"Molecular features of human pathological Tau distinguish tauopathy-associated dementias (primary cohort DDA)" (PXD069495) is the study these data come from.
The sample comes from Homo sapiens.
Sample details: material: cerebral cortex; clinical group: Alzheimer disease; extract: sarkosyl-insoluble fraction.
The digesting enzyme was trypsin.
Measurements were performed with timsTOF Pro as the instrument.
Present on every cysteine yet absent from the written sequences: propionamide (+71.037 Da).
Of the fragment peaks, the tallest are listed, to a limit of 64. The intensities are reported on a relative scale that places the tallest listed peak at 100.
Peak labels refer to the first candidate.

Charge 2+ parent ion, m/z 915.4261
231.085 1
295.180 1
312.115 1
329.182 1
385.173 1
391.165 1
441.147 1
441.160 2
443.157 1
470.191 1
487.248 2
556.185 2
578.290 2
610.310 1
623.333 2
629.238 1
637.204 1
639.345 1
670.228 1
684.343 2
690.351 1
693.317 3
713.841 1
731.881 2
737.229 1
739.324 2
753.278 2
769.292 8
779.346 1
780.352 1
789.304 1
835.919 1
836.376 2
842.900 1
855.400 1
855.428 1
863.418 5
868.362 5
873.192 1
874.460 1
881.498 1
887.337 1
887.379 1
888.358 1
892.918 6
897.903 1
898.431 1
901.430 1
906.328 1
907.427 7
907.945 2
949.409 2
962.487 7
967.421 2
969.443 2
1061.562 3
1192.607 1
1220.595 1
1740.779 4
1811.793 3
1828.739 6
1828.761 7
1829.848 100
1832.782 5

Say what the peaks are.
578.290 y(5), 693.317 y(6), 863.418 y(8), 962.487 y(9), 1061.562 y(10), 312.115 b(2), 441.160 b(3), 556.185 b(4), 670.228 b(5), 769.292 b(6), 868.362 b(7), 967.421 b(8), 949.409 b(8)-H2O, 1829.848 p

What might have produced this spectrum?
1) CHEDNVVVAVDSTTNR	99%